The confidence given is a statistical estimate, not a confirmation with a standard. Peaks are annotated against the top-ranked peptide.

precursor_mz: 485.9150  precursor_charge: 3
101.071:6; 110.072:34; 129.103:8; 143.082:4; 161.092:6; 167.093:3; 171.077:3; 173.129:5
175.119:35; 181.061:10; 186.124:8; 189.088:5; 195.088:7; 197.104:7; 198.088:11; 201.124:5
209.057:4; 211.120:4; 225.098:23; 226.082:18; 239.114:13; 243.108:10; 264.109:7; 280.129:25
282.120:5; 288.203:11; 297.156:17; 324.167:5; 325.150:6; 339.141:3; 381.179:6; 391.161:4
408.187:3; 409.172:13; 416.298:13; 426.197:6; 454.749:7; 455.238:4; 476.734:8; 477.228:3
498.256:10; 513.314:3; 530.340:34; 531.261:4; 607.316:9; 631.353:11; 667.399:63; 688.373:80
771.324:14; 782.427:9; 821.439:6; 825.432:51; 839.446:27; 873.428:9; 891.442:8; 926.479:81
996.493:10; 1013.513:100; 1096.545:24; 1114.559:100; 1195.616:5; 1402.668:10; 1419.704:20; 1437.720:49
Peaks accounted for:
ion	m/z
y1 +R	175.119
y2 +L	288.203
y3 +K	416.298
y4 +N	530.340
y5 +H	667.399
y6 +D	782.427
y7 +G	839.446
y8 +S	926.479
y9 +S	1013.513
y10 +T	1114.559
y11(2+) +V	607.316
b2 +QN	243.108
y4-17	513.314
y7-18	821.439
y9-17	996.493
y9-18(2+)	498.256
y10-18	1096.545
y11-18	1195.616
b2-18	225.098
b2-17	226.082
b3-18	324.167
b3-17	325.150
b4-17	426.197
b8-18	771.324
a1	101.071
internal-TS-28	161.092
internal-TS-18	171.077
internal-VT-28	173.129
internal-TS	189.088
internal-VT	201.124
immonium H	110.072
Candidates:
1. QNVTSSGDHNKLR (confidence 0.99)
PTMs: none
Elemental formula: C58H98N22O22
Calculated monoisotopic mass: 1454.7226 Da
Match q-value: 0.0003
Species: Saccharomyces cerevisiae
Precursor neutral mass: 1454.723 Da
Stretches of unproven order: Q1-N2

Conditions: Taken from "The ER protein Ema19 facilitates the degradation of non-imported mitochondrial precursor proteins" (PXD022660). The study's record names Chlamydomonas reinhardtii and Saccharomyces cerevisiae. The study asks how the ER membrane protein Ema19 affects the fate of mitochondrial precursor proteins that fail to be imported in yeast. Sample details: material: cell lysate; medium: full medium with 2% glucose; extract: GFP-Trap co-immunoprecipitation, on-bead tryptic digest. Digestion: trypsin. MS/MS acquired on Q Exactive HF. The peak lists were processed by MaxQuant, which moves fragments of known charge to their 1+ m/z.